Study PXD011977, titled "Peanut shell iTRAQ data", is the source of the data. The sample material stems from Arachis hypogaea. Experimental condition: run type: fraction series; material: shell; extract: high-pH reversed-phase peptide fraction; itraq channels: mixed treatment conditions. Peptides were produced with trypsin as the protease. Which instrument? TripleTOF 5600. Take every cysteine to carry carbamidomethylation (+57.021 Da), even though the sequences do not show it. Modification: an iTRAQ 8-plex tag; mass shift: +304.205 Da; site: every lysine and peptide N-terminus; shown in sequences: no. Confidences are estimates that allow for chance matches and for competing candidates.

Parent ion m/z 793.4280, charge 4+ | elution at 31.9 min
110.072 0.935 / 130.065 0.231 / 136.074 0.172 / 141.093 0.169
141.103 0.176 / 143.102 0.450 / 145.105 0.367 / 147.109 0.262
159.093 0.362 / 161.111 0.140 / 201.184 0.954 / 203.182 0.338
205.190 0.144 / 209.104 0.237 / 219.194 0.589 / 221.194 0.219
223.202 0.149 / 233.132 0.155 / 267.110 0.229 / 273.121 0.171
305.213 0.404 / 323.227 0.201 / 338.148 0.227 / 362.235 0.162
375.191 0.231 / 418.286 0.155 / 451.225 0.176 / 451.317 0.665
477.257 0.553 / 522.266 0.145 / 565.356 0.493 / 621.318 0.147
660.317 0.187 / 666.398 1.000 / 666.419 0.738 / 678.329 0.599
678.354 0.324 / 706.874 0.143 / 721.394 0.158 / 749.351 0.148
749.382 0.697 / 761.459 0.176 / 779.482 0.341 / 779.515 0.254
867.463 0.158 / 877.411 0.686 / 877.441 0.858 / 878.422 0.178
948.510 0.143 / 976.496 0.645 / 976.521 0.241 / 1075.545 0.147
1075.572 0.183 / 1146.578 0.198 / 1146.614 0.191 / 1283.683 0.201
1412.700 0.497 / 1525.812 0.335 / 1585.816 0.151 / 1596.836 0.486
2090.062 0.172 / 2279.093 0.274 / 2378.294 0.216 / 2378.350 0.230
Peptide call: GDGSGAQVVAHELAHSWTGNLITNK
P(correct): 0.99
Not ruled out: nothing close
Modifications: only the fixed ones
Molecular formula: C124[13C]14H220N40[15N]2O43
Precursor error: +3.1 ppm
Bond coverage: 19 of 24
Measured neutral mass: 3169.683 Da
Residues the ladder does not order: G3-S4, S16-N20
Ions assigned:
Imm-H 110.07
b7 877.44
y3 666.42
b6 749.38
y1 451.32
b8 976.50
b5 678.33
b2 477.26
b12 1412.70
y2 565.36
b14 1596.84
tag ion 305.21
Imm-W 159.09
y4 779.48
b13 1525.81
b20 2279.09
internal AH 209.10
internal HE 267.11
internal AHE 338.15
b11 1283.68
b10 1146.61
b5-H2O 660.32
b9 1075.57
b18-H2O 2090.06
internal TGN 273.12
b1 362.24
b15 2+ 867.46
b4 621.32
a8 948.51